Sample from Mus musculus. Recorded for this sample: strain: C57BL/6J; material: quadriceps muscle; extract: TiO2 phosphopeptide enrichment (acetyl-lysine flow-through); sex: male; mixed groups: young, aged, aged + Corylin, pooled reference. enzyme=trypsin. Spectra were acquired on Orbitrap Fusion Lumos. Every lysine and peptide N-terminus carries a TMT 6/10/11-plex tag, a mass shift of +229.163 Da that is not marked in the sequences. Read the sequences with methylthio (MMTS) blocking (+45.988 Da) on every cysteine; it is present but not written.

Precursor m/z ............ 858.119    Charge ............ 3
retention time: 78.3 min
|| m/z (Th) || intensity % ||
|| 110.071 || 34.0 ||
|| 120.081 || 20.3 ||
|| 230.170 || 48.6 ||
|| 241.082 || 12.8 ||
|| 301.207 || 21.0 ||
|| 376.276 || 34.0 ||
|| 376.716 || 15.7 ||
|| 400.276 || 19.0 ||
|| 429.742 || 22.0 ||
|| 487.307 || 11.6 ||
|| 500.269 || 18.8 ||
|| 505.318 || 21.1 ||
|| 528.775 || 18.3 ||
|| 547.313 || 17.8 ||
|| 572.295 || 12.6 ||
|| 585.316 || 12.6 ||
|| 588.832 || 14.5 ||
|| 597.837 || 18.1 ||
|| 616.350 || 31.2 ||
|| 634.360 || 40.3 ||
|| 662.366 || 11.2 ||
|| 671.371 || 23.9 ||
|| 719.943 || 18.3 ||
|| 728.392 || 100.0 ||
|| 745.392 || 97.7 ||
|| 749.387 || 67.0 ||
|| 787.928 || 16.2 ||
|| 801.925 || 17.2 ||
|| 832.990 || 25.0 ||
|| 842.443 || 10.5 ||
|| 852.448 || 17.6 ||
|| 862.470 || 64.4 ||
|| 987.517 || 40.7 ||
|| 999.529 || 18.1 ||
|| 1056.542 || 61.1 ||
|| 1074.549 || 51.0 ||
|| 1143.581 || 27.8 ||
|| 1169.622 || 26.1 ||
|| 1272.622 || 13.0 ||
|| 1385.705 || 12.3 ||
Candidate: AVSEEIESILQ[+0.9840]SGHLDEEK (prob. 95%)
Chemical formula: C105[13C]8H184N24[15N]2O41
Calculated mass: 2571.3321 Da
Explained intensity: 69%
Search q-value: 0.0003
Species: Mus musculus
Order taken from the database: I6-E7
Fragment annotation:
* 110.071 = H immonium
* 230.170 = whole tag
* 301.207 = b1
* 376.276 = y1
* 400.276 = b2
* 487.307 = b3
* 500.269 = y6++
* 505.318 = y2
* 528.775 = y7++
* 572.295 = y8++
* 616.350 = b4
* 634.360 = y3
* 745.392 = b5
* 749.387 = y4
* 852.448 = p-NH3+++
* 862.470 = y5
* 987.517 = b7
* 999.529 = y6
* 1056.542 = y7
* 1074.549 = b8
* 1143.581 = y8
* 1169.622 = b9-H2O
* 1272.622 = y9
* 1385.705 = y10